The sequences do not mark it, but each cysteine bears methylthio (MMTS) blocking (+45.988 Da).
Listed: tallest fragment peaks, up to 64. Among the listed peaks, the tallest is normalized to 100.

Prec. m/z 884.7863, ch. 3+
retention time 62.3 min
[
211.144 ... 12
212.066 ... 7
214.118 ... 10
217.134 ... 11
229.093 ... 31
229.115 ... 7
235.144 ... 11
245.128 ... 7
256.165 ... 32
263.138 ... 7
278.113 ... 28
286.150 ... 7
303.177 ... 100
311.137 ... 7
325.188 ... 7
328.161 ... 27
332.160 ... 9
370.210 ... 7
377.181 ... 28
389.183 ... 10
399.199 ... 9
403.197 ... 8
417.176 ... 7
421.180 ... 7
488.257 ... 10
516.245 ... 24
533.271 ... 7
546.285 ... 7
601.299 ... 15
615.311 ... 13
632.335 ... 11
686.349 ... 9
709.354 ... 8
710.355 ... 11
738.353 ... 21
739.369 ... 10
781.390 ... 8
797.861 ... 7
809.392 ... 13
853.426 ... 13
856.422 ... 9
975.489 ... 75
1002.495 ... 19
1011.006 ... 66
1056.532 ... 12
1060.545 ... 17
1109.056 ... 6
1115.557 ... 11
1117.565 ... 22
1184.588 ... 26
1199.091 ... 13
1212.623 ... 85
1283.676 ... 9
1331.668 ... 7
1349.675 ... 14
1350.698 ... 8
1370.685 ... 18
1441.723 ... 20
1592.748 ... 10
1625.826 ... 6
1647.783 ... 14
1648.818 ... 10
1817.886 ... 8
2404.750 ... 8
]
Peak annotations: internal NV = 214.12, internal PF-CO = 217.13, internal VY-CO = 235.14, internal PF = 245.13, b3 = 256.17, internal VY = 263.14, internal YN = 278.11, y2-NH3 = 286.15, y2 = 303.18, internal VYN = 377.18, internal EHPG = 421.18, b5-NH3 = 516.25, b5 = 533.27, internal PFLNE = 601.30, b6-NH3 = 615.31, b6 = 632.34, b7-NH3 = 686.35, internal PFLNEH = 738.35, y15^2 = 853.43, y17^2 = 975.49, y18-NH3^2 = 1002.50, y18^2 = 1011.01, y19^2 = 1060.55, b21-H2O^2 = 1109.06, y10 = 1115.56, y20^2 = 1117.57, y21^2 = 1199.09, y11 = 1212.62, y12-H2O = 1331.67, y12 = 1349.68, y14 = 1592.75
Candidate peptides:
* GVVYNVAPFLNEHPGGEEVLLDQR (prob. 90%)
Mods: none | Elemental formula: C119H182N32O37 | Precursor error: +1.0 ppm | Matched intensity: 66% | Species: Diaphorina citri | Neutral mass: 2651.337 Da

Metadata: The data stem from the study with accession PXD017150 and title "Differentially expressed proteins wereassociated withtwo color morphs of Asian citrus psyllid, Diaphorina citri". Species: Diaphorina citri. Proteins were cut into peptides with trypsin. The instrument used was Q Exactive.